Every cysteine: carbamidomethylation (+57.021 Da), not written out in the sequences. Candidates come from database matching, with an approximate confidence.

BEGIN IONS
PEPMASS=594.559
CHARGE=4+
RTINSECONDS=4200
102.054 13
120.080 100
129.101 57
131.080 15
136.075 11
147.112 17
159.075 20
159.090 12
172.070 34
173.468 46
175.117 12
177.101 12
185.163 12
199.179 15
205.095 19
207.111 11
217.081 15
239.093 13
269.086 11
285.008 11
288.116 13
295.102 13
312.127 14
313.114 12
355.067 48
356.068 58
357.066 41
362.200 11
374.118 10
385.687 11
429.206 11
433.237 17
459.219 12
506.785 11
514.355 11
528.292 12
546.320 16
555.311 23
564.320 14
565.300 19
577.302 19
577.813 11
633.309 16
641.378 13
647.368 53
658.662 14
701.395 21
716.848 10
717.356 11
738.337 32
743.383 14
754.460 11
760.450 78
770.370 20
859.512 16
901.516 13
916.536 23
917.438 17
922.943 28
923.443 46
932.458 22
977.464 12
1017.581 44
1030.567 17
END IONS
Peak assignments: 175.117 = y1+, 633.309 = y5+, 770.370 = y6+, 385.687 = y6++, 917.438 = y7+, 459.219 = y7++, 565.300 = y9++, 716.848 = y12++, 922.943 = y16++, 743.383 = y20+++, 205.095 = b2+, 177.101 = a2+, 102.054 = immonium E, 120.080 = immonium F, 717.356 = y12++ M+1, 923.443 = y16++ M+1
Shortlist:
#1 FGVVKPSLDSSELVFHCQLGR (99%)
Formula: C106H167N29O31S; Monoisotopic mass: 2374.2104 Da; Share of listed intensity explained: 26%; Backbone bonds with an ion: 9 of 20; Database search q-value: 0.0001; Measured neutral mass: 2374.207 Da

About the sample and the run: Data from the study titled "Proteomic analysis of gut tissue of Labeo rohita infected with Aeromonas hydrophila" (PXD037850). Source species: Labeo rohita. Experimental condition: material: intestine tissue; treatment: vehicle (PBS injection); time: 48 hours post infection. Proteins were cut into peptides with trypsin. Run on Orbitrap Fusion, fragmented with HCD.